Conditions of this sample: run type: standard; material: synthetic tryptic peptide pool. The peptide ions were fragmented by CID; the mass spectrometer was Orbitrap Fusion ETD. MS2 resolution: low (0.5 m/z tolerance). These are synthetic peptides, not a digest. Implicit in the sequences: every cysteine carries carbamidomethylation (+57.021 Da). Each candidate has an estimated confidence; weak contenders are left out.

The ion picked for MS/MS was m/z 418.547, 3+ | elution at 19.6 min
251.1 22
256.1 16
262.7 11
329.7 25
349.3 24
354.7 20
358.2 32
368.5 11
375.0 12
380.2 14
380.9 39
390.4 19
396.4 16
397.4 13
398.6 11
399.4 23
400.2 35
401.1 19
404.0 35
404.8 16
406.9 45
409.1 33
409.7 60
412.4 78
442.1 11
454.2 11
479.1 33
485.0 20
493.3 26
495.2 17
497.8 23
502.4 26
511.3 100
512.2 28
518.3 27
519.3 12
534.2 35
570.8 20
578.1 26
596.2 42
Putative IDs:
1) LHEDTFGGHLK | very high
Modified residues: none; Bond coverage: 7 of 10; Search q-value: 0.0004
What each peak is:
b2+	251.1
y5++	256.1
y6++	329.7
b3+ or y7++	380.2
y4+	454.2
b4+	495.2
b9++	497.8
y9++	502.4
y5+	511.3
y5+ M+1	512.2
y10++	570.8
b5+	596.2